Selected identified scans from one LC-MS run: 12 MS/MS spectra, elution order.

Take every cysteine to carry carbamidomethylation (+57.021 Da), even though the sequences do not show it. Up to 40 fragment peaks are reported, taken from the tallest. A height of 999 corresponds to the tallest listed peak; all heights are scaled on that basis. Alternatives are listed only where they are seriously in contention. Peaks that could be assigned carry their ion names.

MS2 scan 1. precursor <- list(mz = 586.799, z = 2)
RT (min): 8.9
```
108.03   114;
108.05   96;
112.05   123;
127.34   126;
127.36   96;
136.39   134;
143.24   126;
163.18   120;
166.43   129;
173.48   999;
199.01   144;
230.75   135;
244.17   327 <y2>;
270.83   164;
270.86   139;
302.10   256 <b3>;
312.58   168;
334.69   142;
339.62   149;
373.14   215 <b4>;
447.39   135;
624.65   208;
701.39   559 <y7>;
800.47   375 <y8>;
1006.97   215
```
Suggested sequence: DEGAVGQGSKPK
Match confidence: fairly high
Lower-ranked matches: none
Share of listed intensity explained: 32% | Cleavages seen: 4 of 11 | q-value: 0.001 | Protein's organism: Schizosaccharomyces japonicus | Precursor neutral mass: 1171.583 Da

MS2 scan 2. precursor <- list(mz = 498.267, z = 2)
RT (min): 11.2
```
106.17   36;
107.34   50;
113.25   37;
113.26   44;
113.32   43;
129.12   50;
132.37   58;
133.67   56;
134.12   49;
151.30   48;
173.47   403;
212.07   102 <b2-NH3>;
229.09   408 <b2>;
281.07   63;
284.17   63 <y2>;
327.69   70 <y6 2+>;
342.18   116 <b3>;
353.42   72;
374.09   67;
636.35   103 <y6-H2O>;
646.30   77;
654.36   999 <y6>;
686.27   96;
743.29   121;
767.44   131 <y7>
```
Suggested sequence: NNIPTTAHK
Match confidence: fairly high
Lower-ranked matches: none
Share of listed intensity explained: 59% | Cleavages seen: 3 of 8 | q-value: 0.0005 | Protein's organism: Schizosaccharomyces japonicus | Precursor neutral mass: 994.519 Da

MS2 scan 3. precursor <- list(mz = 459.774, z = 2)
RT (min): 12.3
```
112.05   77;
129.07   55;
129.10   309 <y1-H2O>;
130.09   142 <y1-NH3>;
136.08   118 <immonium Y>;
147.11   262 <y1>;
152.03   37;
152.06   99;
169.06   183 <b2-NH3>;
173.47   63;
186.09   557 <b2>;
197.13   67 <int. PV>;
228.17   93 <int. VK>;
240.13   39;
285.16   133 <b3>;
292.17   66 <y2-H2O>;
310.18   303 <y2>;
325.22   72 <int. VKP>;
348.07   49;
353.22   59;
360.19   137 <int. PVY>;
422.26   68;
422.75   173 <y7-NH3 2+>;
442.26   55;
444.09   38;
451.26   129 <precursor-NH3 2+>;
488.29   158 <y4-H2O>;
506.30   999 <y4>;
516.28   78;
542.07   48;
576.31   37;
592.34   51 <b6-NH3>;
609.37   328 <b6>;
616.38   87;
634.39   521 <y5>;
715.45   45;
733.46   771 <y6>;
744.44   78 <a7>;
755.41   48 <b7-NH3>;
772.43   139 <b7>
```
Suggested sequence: GQVKPVYK
Match confidence: high
Lower-ranked matches: none
Share of listed intensity explained: 86% | Cleavages seen: 5 of 7 | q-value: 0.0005 | Protein's organism: Schizosaccharomyces japonicus | Precursor neutral mass: 917.533 Da

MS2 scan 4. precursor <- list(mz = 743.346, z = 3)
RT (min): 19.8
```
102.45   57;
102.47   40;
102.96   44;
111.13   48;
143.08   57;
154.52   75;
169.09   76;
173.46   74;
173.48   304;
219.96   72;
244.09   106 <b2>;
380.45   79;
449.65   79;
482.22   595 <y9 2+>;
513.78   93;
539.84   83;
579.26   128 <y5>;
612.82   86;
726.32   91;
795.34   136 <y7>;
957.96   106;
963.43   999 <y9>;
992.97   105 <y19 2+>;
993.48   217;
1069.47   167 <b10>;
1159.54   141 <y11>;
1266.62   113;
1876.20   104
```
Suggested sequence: NEAEEEKPAAPVPASEESSEK
Match confidence: fairly high
Lower-ranked matches: none
Share of listed intensity explained: 56% | Cleavages seen: 5 of 20 | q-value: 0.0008 | Protein's organism: Schizosaccharomyces japonicus | Precursor neutral mass: 2227.016 Da

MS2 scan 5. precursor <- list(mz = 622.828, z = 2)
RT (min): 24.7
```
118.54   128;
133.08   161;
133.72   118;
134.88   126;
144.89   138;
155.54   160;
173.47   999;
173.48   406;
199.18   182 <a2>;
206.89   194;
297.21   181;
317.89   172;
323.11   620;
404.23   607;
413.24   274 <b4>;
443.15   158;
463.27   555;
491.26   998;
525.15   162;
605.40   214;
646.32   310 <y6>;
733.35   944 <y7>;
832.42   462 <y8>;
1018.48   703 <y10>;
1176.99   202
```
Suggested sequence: LLDAVSGAQNEK
Match confidence: fairly high
Lower-ranked matches: none
Share of listed intensity explained: 31% | Cleavages seen: 4 of 11 | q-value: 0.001 | Protein's organism: Schizosaccharomyces japonicus | Precursor neutral mass: 1243.641 Da

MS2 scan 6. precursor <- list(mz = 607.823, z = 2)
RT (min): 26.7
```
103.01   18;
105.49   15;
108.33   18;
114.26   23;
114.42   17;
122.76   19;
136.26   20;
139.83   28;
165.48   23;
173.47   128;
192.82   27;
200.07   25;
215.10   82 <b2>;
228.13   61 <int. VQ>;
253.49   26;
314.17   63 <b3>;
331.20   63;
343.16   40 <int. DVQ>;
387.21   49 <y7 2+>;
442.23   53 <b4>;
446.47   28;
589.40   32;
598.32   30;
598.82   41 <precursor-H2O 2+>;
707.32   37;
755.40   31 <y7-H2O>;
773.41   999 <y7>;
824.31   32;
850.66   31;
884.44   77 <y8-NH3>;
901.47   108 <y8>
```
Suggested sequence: VDVQPTADTLR
Match confidence: fairly high
Lower-ranked matches: none
Share of listed intensity explained: 71% | Cleavages seen: 3 of 10 | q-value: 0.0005 | Protein's organism: Schizosaccharomyces japonicus | Precursor neutral mass: 1213.631 Da

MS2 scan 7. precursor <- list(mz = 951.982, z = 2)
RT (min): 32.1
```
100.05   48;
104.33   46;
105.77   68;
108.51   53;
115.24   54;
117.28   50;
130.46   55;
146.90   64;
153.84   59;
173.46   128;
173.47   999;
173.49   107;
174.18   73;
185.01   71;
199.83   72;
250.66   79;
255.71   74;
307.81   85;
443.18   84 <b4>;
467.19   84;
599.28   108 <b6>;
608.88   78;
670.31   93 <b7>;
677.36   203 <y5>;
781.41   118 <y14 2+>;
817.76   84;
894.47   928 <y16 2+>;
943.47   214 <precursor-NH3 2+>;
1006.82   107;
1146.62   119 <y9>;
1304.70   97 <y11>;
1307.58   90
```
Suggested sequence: DPETGVASINNKPEYIR
Match confidence: fairly high
Lower-ranked matches: none
Share of listed intensity explained: 43% | Cleavages seen: 7 of 16 | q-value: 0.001 | Protein's organism: Schizosaccharomyces japonicus | Precursor neutral mass: 1901.949 Da

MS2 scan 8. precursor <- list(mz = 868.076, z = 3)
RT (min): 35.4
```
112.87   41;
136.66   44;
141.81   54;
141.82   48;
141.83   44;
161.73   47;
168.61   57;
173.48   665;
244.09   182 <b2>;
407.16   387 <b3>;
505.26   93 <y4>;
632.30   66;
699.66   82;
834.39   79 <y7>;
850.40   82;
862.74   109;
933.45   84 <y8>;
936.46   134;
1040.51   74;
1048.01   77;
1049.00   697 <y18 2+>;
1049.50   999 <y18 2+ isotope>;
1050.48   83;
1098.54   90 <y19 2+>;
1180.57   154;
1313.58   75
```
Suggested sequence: DQYVPEHSELDVEKVDVDQETK
Match confidence: fairly high
Lower-ranked matches: none
Share of listed intensity explained: 57% | Cleavages seen: 6 of 21 | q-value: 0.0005 | Protein's organism: Schizosaccharomyces japonicus | Precursor neutral mass: 2601.206 Da

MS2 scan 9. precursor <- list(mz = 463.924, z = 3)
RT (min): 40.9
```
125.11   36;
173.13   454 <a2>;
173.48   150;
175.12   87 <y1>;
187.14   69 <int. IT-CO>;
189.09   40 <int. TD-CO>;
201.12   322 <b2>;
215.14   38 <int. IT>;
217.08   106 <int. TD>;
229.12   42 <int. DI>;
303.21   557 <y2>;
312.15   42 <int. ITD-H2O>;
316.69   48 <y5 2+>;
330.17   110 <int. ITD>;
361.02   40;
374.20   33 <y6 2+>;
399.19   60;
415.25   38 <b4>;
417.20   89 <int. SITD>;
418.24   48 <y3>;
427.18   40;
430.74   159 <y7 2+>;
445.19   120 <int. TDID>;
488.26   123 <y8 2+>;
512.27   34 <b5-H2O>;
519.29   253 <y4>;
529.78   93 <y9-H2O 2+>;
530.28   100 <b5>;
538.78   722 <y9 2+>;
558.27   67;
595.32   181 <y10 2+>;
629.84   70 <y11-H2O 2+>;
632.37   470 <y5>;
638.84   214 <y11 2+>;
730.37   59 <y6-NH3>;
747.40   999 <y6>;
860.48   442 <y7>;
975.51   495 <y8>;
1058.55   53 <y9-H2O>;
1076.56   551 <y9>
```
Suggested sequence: LSITDIDLTDKR
Match confidence: high
Lower-ranked matches: none
Share of listed intensity explained: 95% | Cleavages seen: 11 of 11 | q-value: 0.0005 | Protein's organism: Schizosaccharomyces japonicus | Precursor neutral mass: 1388.750 Da

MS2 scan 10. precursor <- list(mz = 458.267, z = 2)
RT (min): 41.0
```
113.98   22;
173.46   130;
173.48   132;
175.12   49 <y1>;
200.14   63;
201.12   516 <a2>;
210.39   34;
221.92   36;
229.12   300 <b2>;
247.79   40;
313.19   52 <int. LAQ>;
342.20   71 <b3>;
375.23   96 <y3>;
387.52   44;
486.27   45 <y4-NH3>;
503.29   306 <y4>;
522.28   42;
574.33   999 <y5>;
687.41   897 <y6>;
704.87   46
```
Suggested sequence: DLLAQISR
Match confidence: high
Lower-ranked matches: none
Share of listed intensity explained: 85% | Cleavages seen: 5 of 7 | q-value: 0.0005 | Protein's organism: Schizosaccharomyces japonicus | Precursor neutral mass: 914.519 Da

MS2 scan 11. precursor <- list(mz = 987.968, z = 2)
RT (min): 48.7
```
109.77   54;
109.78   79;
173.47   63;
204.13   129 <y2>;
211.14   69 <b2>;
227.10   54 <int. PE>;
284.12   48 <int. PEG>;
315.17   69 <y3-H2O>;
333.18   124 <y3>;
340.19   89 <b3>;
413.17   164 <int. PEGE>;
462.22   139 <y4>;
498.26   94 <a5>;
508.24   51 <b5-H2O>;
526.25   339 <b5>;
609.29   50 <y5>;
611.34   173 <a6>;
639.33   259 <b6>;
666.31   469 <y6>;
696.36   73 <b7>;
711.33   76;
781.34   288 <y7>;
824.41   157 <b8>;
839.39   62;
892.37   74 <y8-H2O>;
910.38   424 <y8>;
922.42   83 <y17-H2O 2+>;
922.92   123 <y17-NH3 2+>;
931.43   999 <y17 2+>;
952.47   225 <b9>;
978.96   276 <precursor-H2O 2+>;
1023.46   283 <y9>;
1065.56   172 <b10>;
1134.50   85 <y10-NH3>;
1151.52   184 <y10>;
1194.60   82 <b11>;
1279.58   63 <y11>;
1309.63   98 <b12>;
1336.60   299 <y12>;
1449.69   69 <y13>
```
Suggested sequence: LPEGELGQQIEDGFEEGK
Match confidence: high
Lower-ranked matches: none
Share of listed intensity explained: 95% | Cleavages seen: 15 of 17 | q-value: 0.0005 | Protein's organism: Schizosaccharomyces japonicus | Precursor neutral mass: 1973.921 Da

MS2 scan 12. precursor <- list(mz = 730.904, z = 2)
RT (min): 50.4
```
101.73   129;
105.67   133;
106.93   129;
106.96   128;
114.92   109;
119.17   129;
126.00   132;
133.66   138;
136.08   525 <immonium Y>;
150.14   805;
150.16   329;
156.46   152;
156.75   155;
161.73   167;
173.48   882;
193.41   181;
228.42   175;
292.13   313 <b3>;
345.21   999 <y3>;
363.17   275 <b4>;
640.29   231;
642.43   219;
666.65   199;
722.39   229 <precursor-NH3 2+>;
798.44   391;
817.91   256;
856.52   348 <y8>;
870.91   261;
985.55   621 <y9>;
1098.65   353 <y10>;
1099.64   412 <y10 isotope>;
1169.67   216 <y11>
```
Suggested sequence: GAYALEDVALLPTK
Match confidence: fairly high
Lower-ranked matches: none
Share of listed intensity explained: 44% | Cleavages seen: 5 of 13 | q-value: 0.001 | Protein's organism: Schizosaccharomyces japonicus | Precursor neutral mass: 1459.793 Da

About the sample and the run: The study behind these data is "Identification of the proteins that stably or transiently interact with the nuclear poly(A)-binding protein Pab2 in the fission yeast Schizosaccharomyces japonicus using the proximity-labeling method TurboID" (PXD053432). The sample analysed here came from Schizosaccharomyces japonicus. The study asks which proteins stably or transiently associate with the nuclear poly(A)-binding protein Pab2 in fission yeast Schizosaccharomyces japonicus, as part of work on Pab2's role in centromeric heterochromatin. Biotinylated proteins from a strain expressing Pab2-TurboID were compared with those from the untagged parental strain. The sample: material: vegetative cells; genotype: parental strain (untagged); treatment: no bait (parental control); extract: streptavidin enrichment of biotinylated proteins. The digest was prepared with trypsin. Fragmentation was carried out by HCD, with Orbitrap Fusion as the instrument.